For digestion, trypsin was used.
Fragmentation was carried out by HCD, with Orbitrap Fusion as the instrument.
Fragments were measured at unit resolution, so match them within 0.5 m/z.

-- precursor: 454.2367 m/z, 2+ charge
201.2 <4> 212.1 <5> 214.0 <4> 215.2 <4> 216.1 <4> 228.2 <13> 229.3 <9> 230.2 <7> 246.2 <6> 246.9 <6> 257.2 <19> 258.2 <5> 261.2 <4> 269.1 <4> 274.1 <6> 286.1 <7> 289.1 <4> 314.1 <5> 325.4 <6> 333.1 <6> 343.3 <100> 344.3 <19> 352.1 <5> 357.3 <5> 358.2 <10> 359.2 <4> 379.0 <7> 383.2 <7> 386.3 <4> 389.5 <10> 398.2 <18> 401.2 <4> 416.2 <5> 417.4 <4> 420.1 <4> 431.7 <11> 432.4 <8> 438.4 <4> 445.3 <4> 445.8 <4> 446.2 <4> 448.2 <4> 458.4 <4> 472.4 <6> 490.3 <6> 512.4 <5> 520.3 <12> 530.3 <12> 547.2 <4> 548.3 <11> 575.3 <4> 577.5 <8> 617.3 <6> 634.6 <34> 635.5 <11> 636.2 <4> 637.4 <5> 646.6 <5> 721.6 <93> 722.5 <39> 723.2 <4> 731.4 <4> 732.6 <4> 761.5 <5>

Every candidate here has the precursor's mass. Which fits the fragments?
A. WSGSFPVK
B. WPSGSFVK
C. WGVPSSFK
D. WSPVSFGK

(A)

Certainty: firm
Peaks accounted for:
228.2 y2-H2O+
274.1 b2+
343.3 y3+
577.5 y5+
634.6 y6+
635.5 y6+ M+1
721.6 y7+
722.5 y7+ M+1
761.5 b7+